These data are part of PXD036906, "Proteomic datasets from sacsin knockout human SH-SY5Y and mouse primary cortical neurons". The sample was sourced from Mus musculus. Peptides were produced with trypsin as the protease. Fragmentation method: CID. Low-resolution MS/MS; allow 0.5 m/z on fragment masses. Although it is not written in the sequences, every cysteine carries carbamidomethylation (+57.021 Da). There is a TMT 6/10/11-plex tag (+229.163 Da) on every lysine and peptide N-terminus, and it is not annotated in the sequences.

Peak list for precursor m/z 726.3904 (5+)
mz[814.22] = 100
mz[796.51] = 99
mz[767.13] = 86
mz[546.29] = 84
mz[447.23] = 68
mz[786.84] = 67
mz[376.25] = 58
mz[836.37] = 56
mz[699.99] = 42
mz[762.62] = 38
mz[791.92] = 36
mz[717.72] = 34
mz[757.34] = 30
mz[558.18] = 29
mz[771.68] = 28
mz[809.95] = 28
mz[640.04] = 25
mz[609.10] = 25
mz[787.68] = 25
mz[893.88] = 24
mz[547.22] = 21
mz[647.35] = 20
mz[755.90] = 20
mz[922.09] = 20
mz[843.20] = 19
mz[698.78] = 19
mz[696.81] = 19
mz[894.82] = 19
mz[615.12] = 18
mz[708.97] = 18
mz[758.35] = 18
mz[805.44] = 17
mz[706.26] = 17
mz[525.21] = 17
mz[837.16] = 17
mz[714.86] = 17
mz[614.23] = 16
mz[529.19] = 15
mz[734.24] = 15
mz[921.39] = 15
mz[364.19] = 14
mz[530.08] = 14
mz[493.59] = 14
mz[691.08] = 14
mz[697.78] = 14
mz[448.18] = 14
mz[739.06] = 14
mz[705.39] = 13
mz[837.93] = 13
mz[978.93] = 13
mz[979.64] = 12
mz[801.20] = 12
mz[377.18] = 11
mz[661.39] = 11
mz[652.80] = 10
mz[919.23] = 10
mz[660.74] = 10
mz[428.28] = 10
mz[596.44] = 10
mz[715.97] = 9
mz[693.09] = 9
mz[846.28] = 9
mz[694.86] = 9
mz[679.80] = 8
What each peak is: y1 376.25 | y2 447.23 | y3 546.29 | y17 2+ 921.39 | y18 2+ 978.93 | b4 614.23 | b3-H2O 525.21 | y1 isotope 377.18 | y2 isotope 448.18 | y3 isotope 547.22
Best hit: ANQAIQMACQNLVDPGSSPSQVLSAATIVAK
Assignment confidence: probable, 90%
Modifications: only the fixed ones
Calculated mass: 3626.9166 Da
Source protein: Talin-2 (Tln2, Q71LX4)
Protein positions: 1473-1503
Taxon: Mus musculus
Measured neutral mass: 3626.916 Da
Order taken from the database: A1-A4, I5-V13, P15-I28